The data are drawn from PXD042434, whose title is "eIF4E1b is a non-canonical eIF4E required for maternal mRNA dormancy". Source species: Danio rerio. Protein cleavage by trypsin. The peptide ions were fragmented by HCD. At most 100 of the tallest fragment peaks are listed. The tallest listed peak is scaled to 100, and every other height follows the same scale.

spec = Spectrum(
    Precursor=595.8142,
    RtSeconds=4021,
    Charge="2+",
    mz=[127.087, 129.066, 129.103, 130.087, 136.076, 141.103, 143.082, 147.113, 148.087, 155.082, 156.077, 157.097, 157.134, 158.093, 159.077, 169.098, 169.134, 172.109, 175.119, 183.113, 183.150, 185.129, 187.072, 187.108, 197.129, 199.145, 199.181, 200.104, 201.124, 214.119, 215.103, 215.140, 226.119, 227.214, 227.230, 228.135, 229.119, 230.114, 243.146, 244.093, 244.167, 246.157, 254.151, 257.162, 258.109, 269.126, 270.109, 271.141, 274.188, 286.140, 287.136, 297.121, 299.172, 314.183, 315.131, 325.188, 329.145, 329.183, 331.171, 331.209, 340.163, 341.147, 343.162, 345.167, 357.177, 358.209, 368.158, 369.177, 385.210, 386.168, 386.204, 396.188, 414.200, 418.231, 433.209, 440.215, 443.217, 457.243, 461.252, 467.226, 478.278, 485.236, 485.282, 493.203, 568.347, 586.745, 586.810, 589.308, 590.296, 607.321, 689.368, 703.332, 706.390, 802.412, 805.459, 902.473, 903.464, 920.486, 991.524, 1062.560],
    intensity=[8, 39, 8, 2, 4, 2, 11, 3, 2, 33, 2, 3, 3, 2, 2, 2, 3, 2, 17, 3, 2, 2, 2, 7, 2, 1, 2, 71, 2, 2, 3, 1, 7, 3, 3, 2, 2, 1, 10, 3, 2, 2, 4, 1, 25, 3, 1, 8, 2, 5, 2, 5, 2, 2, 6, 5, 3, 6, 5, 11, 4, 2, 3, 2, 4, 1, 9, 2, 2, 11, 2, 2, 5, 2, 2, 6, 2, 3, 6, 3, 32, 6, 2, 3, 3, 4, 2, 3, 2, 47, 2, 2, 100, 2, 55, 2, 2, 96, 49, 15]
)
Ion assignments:
ion	m/z
y1	175.119
y2	274.188
y3	331.209
y4	478.278
y5	607.321
y6	706.390
y7	805.459
y8	920.486
y9	991.524
y10	1062.560
b2	129.066
b3	200.104
b4	271.141
b5	386.168
b6	485.236
y1-17	158.093
y2-17	257.162
y3-17	314.183
y4-17	461.252
y5-18	589.308
y5-17	590.296
y6-17	689.368
y8-18	902.473
y8-17	903.464
b5-18	368.158
b6-18	467.226
a3	172.109
a4	243.146
a6	457.243
prec-18^2+	586.810
internal GV-28	129.103
internal AA	143.082
internal GV	157.097
internal AD-28	159.077
internal AD	187.072
internal DV-28	187.108
internal VV	199.145
internal VE-28	201.124
internal AAA	214.119
internal DV	215.103
internal VE	229.119
internal AAD	258.109
internal ADV	286.140
internal AAAD	329.145
internal AADV	357.177
internal ADVV	385.210
internal VEFG	433.209
internal DVVE	443.217
Candidates:
1. GAAADVVEFGVR 99%
Calculated monoisotopic mass: 1189.6091 Da; Intensity explained: 79%; Bond coverage: 10 of 11